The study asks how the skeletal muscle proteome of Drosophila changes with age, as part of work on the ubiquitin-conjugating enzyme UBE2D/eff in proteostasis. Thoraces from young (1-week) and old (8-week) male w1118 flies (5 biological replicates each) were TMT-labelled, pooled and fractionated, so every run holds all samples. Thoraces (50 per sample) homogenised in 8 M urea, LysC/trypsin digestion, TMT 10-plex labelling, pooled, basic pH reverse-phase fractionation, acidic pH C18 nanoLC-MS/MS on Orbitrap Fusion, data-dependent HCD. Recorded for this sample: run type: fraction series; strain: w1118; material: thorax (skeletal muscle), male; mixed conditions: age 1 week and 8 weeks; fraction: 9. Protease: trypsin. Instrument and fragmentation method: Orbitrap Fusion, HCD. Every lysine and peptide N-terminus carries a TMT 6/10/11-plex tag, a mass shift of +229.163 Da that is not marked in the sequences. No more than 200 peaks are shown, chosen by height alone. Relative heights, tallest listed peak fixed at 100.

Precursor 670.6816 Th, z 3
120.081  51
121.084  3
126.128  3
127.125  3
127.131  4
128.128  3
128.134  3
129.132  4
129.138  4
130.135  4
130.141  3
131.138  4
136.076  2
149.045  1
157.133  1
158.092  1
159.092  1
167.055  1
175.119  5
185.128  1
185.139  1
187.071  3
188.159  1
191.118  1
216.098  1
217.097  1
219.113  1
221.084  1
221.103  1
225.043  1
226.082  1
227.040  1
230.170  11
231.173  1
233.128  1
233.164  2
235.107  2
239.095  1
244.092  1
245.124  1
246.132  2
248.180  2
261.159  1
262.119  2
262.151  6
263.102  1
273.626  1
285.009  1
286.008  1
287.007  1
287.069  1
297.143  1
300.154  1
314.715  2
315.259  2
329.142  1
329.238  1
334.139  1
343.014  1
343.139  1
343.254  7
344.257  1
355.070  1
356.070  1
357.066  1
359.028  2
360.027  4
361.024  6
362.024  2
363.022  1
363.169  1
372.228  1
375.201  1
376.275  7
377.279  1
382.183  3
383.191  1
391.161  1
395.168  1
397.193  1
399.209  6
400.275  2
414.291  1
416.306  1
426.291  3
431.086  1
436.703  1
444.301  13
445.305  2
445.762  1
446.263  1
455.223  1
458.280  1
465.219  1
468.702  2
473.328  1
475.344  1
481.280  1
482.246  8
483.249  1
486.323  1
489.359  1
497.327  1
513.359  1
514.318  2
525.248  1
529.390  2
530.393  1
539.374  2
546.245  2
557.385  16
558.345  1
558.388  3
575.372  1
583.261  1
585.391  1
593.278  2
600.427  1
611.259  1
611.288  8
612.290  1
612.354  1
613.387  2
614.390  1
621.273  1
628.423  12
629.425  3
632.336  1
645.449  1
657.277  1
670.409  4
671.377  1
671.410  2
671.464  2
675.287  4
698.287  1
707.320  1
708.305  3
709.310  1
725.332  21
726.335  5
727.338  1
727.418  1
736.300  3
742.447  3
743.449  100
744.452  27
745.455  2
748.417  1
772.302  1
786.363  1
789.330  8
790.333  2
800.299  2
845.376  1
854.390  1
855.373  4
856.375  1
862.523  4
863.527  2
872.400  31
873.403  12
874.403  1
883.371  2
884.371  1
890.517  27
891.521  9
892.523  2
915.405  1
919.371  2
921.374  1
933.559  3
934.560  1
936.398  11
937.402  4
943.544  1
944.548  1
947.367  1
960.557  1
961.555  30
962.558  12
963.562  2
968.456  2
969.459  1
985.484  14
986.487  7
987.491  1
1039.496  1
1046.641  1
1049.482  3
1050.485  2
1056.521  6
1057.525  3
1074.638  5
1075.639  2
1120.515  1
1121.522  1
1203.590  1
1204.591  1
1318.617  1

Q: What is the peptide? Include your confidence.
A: LTIADFALFNEM(+15.99)HSR
Assignment confidence: 99%

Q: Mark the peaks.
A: 743.449 -> b5; 120.081 -> imm F; 872.400 -> y7-64; 961.555 -> b7; 744.452 -> b5 13C; 890.517 -> b6; 725.332 -> y6-64; 557.385 -> b3; 985.484 -> y8-64; 444.301 -> b2; 628.423 -> b4; 873.403 -> y7-64 13C; 962.558 -> b7 13C; 936.398 -> y7; 230.170 -> tag ion; 891.521 -> b6 13C; 611.288 -> y5-64; 482.246 -> y4-64; 789.330 -> y6; 343.254 -> b1; 986.487 -> y8-64 13C; 399.209 -> y3; 262.151 -> y2; 1056.521 -> y9-64; 726.335 -> y6-64 13C; 1074.638 -> b8; 175.119 -> y1; 127.131 -> reporter ion; 129.132 -> reporter ion; 862.523 -> a6; 129.138 -> reporter ion; 130.135 -> reporter ion; 131.138 -> reporter ion; 937.402 -> y7 13C; 675.287 -> y5; 558.388 -> b3 13C; 128.134 -> reporter ion; 130.141 -> reporter ion; 187.071 -> int(AD); 933.559 -> a7; 1049.482 -> y8; 128.128 -> reporter ion; 629.425 -> b4 13C; 127.125 -> reporter ion; 126.128 -> reporter ion; 426.291 -> b2-18; 1057.525 -> y9-64 13C; 121.084 -> imm F 13C; 382.183 -> y3-17; 546.245 -> y4; 790.333 -> y6 13C; 745.455 -> b5 13C2; 233.164 -> int(LF-28); 1075.639 -> b8 13C; 445.305 -> b2 13C; 963.562 -> b7 13C2; 539.374 -> b3-18; 468.702 -> y7(2+); 315.259 -> a1; 529.390 -> a3; 235.107 -> int(DF-28); 863.527 -> a6 13C; 892.523 -> b6 13C2; 1050.485 -> y8 13C; 919.371 -> y7-17; 262.119 -> int(FN); 612.290 -> y5-64 13C; 334.139 -> int(ADF); 263.102 -> int(DF); 874.403 -> y7-64 13C2; 483.249 -> y4-64 13C; 395.168 -> y6(2+); 300.154 -> int(IAD); 1120.515 -> y9; 436.703 -> y7-64(2+); 987.491 -> y8-64 13C2; 244.092 -> int(NE); 157.133 -> int(IA-28); 261.159 -> int(LF); 191.118 -> int(FA-28); 943.544 -> b7-18; 657.277 -> y5-18; 219.113 -> int(FA); 727.338 -> y6-64 13C2; 1318.617 -> y11-64; 600.427 -> a4; 231.173 -> tag ion 13C; 344.257 -> b1 13C; 216.098 -> int(NE-28); 1203.590 -> y10-64; 185.128 -> int(IA); 1121.522 -> y9 13C; 1204.591 -> y10-64 13C; 772.302 -> y6-17; 391.161 -> int(FNE); 416.306 -> a2; 1046.641 -> a8; 363.169 -> y6-64(2+); 934.560 -> a7 13C; 944.548 -> b7-18 13C; 530.393 -> a3 13C; 375.201 -> int(LFN); 226.082 -> int(NE-18); 329.142 -> y5-18(2+); 273.626 -> y4(2+); 245.124 -> y2-17; 158.092 -> y1-17; 525.248 -> y8(2+)